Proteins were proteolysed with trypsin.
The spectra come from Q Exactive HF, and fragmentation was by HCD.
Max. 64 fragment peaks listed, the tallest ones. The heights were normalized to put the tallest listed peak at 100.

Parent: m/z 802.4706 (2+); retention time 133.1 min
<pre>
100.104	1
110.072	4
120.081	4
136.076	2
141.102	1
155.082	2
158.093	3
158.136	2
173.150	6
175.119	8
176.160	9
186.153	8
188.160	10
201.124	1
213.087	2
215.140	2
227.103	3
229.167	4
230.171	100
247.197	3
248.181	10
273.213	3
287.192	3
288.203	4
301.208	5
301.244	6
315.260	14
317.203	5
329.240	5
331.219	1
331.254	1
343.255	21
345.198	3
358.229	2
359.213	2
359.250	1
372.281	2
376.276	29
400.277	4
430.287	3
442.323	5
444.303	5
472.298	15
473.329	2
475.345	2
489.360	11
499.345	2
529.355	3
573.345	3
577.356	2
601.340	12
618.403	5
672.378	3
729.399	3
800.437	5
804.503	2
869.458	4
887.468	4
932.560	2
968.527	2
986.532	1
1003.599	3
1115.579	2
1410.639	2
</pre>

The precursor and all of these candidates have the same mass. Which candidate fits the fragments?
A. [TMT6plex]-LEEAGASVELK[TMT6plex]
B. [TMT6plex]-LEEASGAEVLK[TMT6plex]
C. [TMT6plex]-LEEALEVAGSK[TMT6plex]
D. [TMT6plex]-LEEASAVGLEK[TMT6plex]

A

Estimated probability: 99%
Identified fragments: [(230.171, "tag ion"), (376.276, "y1"), (343.255, "b1"), (472.298, "b2"), (315.260, "a1"), (601.340, "b3"), (489.360, "y2"), (618.403, "y3"), (800.437, "b6"), (444.303, "a2"), (887.468, "b7"), (869.458, "b7-H2O"), (672.378, "b4"), (573.345, "a3"), (729.399, "b5"), (1003.599, "y8"), (804.503, "y5"), (1115.579, "b9"), (932.560, "y7"), (968.527, "b8-H2O"), (986.532, "b8"), (359.250, "y1-NH3")]